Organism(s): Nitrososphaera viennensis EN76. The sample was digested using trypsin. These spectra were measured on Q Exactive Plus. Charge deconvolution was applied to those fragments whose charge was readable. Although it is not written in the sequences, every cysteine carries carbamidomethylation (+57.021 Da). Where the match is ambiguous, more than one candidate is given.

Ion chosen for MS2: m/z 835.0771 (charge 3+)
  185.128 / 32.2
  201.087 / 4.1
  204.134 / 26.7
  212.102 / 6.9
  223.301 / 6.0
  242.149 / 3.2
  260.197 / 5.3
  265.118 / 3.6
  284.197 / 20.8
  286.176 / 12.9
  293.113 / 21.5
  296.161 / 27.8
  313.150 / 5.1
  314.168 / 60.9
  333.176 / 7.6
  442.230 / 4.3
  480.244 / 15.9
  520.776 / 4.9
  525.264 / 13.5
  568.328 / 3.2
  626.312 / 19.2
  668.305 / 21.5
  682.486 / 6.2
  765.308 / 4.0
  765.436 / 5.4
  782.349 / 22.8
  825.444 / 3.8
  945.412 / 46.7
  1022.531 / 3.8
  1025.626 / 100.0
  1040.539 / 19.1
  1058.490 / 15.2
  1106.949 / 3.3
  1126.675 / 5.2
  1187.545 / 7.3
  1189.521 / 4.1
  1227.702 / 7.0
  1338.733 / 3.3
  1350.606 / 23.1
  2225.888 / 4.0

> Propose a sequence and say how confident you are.
IAVVNAEGANTLYELYNGMFEGK - 99%

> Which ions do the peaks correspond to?
185.128	b2
201.087	int AE
204.134	y2
265.118	int YE-CO
284.197	b3
293.113	int YE
333.176	y3
480.244	y4
668.305	y6
782.349	y7
825.444	b9
945.412	y8
1022.531	b11-H2O
1040.539	b11
1058.490	y9
1187.545	y10
1350.606	y11

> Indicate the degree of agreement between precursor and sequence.
The m/z calculates to 835.0773, so the error is -0.2 ppm.